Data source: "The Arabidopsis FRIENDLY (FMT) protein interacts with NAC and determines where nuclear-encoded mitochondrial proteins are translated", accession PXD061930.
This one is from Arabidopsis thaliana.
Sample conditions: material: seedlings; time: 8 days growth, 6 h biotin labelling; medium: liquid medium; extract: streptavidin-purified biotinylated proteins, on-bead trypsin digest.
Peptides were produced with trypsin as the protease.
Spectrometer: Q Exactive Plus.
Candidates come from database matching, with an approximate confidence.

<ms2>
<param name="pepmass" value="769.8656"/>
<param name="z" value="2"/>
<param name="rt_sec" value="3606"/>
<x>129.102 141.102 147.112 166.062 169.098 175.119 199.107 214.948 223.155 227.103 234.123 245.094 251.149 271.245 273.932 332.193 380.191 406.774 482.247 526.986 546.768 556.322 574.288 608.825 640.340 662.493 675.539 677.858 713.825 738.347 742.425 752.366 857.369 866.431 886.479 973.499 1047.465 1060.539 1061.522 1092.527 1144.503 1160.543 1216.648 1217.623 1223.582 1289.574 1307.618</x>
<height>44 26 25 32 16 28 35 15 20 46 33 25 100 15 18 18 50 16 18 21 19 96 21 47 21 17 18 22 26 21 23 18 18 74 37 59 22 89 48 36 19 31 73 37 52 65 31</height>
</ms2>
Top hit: APM(+15.99)YSSGSSVPAVNR (99%)
Mass error: -1.8 ppm; Share of listed intensity explained: 26%; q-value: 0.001; Residues the ladder does not order: A1-P2, G7-S8, S9-V10, P11-N14
Assigned peaks:
* 175.12 = y1
* 556.32 = y5
* 742.43 = y7
* 886.48 = y9
* 973.50 = y10
* 1060.54 = y11
* 1223.58 = y12
* 169.10 = b2
* 141.10 = a2
Probable co-eluting peptide: LHELNEEDDLGQK/2 at m/z 770.37, with y1 147.11, b2 251.15, y3 332.19, b3 380.19, y9 1047.47, y10 1160.54